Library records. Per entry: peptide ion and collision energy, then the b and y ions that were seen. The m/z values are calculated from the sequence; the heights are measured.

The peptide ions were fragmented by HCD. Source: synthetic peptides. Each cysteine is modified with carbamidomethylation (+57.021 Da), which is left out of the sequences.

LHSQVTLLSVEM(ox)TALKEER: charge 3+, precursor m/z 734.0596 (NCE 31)
175.119/14% [y1]
251.150/100% [b2]
304.162/25% [y2]
338.182/14% [b3]
373.214/12% [y6++]
390.224/3% [b7++]
423.738/4% [y7++]
433.204/11% [y3]
466.241/5% [b4]
497.255/4% [y8++]
561.299/18% [y4]
561.777/10% [y9++]
565.309/13% [b5]
611.311/4% [y10++]
654.827/9% [y11++]
666.357/12% [b6]
674.383/16% [y5]
711.369/9% [y12++]
745.420/20% [y6]
779.441/18% [b7]
818.435/18% [y14++]
846.468/22% [y7]
867.969/12% [y15++]
892.525/5% [b8]
931.998/4% [y16++]
975.514/42% [y17++]
993.503/14% [y8]
1122.546/15% [y9]
1221.614/8% [y10]
1308.646/13% [y11]
1421.730/10% [y12]

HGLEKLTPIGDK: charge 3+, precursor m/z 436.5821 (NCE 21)
147.113/11% [y1]
195.088/5% [b2]
262.140/1% [y2]
265.153/31% [y5++]
283.158/1% [b5++]
308.172/5% [b3]
315.676/14% [y6++]
319.161/9% [y3]
339.700/21% [b6++]
372.219/6% [y7++]
390.224/52% [b7++]
432.245/7% [y4]
436.266/11% [y8++]
495.293/5% [b9++]
500.787/1% [y9++]
523.803/1% [b10++]
529.298/100% [y5]
557.329/6% [y10++]
565.309/27% [b5]
581.317/33% [b11++]
585.840/28% [y11++]
630.346/40% [y6]
678.393/6% [b6]
743.430/13% [y7]
779.441/9% [b7]

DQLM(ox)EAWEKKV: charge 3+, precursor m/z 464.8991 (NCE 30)
118.086/22% [y1]
187.642/2% [y3++]
244.093/52% [b2]
246.181/20% [y2]
252.163/1% [y4++]
345.203/10% [y5++]
357.177/5% [b3]
374.276/20% [y3]
380.721/13% [y6++]
445.243/15% [y7++]
503.319/14% [y4]
504.212/2% [b4]
518.760/68% [y8++]
575.302/100% [y9++]
633.255/3% [b5]
639.332/3% [y10++]
689.398/18% [y5]
760.435/9% [y6]
889.478/15% [y7]
1036.513/2% [y8]

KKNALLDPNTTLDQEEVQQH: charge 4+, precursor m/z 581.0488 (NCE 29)
129.102/46% [b2++]
156.077/100% [y1]
186.124/31% [b3++]
256.135/10% [y4++]
284.135/20% [y2]
392.240/14% [b7++]
412.194/30% [y3]
442.277/5% [b4]
449.207/3% [y7++]
497.788/8% [b9++]
511.262/58% [y4]
548.311/20% [b10++]
555.361/8% [b5]
563.262/4% [y9++]
598.835/54% [b11++]
640.305/53% [y5]
655.377/42% [b12++]
668.445/11% [b6]
712.891/53% [b13++]
769.348/32% [y6]
776.920/38% [b14++]
783.472/47% [b7]
841.441/21% [b15++]
905.963/15% [b16++]
1012.433/6% [y8]

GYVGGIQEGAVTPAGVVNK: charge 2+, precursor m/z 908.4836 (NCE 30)
147.113/10% [y1]
221.092/25% [b2]
261.156/30% [y2]
320.160/9% [b3]
360.224/23% [y3]
377.182/7% [b4]
434.203/18% [b5]
459.293/5% [y4]
516.314/20% [y5]
547.287/15% [b6]
675.346/7% [b7]
684.404/100% [y7]
785.452/60% [y8]
804.389/7% [b8]
884.520/26% [y9]
932.447/7% [b10]
955.557/16% [y10]
1012.579/65% [y11]
1031.516/8% [b11]
1132.563/10% [b12]
1141.621/39% [y12]
1269.680/38% [y13]
1382.764/6% [y14]
1496.807/18% [y16]

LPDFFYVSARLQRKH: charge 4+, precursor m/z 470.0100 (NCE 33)
156.077/58% [y1]
211.144/3% [b2]
284.172/1% [y2]
326.171/4% [b3]
332.533/2% [y8+++]
365.556/3% [y9+++]
419.262/1% [y6++]
440.273/1% [y3]
454.780/6% [y7++]
473.239/7% [b4]
498.297/100% [y8++]
517.956/1% [y12+++]
547.831/64% [y9++]
556.299/1% [y13+++]
568.331/1% [y4]
588.650/6% [y14+++]
620.308/6% [b5]
629.362/41% [y10++]
681.415/1% [y5]
702.897/28% [y11++]
776.431/17% [y12++]
783.371/1% [b6]
833.944/19% [y13++]